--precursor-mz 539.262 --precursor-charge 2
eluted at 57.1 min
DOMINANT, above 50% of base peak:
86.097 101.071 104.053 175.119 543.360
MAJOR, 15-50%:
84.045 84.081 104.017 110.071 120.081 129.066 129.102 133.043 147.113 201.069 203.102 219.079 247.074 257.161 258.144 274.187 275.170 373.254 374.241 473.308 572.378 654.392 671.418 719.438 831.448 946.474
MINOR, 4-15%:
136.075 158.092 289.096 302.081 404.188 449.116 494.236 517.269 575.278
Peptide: MDC[Carbamidomethyl]QGLVVR (confident)
Modified residues: carbamidomethylation on C3; Molecular formula: C43H76N14O14S2; Matched intensity: 62%; Cleavages seen: 7 of 8; Protein match: SH3 domain-binding protein 4 (Sh3bp4, Q921I6); Position in protein: 830-838; Neutral mass: 1076.509 Da
Assignments:
84.045  imm(Q-NH3)
86.097  imm(L/I)
101.071  imm(Q)
104.053  imm(M)
133.043  imm(C(cam))
158.092  y1-NH3
175.119  y1
219.079  a2
247.074  b2
257.161  y2-NH3
274.187  y2
289.096  internal-C[Carbamidomethyl]Q
373.254  y3
543.360  y5
654.392  y6-NH3
671.418  y6
831.448  y7
946.474  y8

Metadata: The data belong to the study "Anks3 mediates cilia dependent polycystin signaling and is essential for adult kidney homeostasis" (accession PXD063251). The specimen is from Mus musculus. Recorded for this sample: strain: Pkd1 flox/flox; Pax8rtTA; TetOCre; material: primary kidney cell culture; extract: anti-Anks3 immunoprecipitate, 75 kDa gel band. Cleavage enzyme: trypsin. Instrument for these spectra: Q Exactive Plus.